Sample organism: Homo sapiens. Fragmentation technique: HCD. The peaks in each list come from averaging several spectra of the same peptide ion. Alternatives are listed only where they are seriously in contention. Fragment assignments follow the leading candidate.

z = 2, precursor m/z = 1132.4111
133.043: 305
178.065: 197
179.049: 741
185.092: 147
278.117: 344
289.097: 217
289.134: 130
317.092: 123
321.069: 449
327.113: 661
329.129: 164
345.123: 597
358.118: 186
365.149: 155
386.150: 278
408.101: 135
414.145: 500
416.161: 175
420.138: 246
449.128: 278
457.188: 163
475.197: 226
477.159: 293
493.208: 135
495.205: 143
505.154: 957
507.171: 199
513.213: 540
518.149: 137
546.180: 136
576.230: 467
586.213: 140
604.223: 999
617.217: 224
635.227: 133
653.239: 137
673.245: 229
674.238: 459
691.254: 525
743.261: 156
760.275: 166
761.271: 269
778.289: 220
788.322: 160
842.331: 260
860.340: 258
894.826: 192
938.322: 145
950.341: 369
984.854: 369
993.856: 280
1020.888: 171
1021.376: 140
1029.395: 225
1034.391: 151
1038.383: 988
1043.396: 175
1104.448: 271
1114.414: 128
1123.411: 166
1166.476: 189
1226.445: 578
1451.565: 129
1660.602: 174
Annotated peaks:
179.049 → y1
278.117 → y2
365.149 → y3
493.208 → y4
653.239 → y5
1038.383 → y8
1166.476 → y9
1660.602 → y13
185.092 → b2
345.123 → b3
505.154 → b4
604.223 → b5
691.254 → b6
778.289 → b7
938.322 → b8
1226.445 → b10
1451.565 → b12
950.341 → b15^2
993.856 → b16^2
1043.396 → b17^2
475.197 → y4-H2O
635.227 → y5-H2O
327.113 → b3-H2O
586.213 → b5-H2O
673.245 → b6-H2O
760.275 → b7-H2O
984.854 → b16-H2O^2
1034.391 → b17-H2O^2
477.159 → a4
576.230 → a5
1123.411 → prec-H2O^2
289.097 → internal QC(cam)
289.134 → internal C(cam)K
321.069 → internal C(cam)C(cam)
386.150 → internal PQC(cam)
408.101 → internal SC(cam)C(cam)
420.138 → internal C(cam)C(cam)V
449.128 → internal QC(cam)C(cam)
507.171 → internal SC(cam)C(cam)V
546.180 → internal PQC(cam)C(cam)
674.238 → internal PQC(cam)C(cam)Q
761.271 → internal PQC(cam)C(cam)QS
133.043 → C(cam) immonium
Interpretation: PSC(cam)C(cam)VSSC(cam)C(cam)KPQC(cam)C(cam)QSVC(cam) (high)
Mods: carbamidomethylation on C3, carbamidomethylation on C4, carbamidomethylation on C8, carbamidomethylation on C9, carbamidomethylation on C13, carbamidomethylation on C14 and carbamidomethylation on C18 | Elemental formula: C83H138N28O32S7 | Monoisotopic mass: 2262.8077 Da | Stretches of unproven order: P1-S2, P11-Q12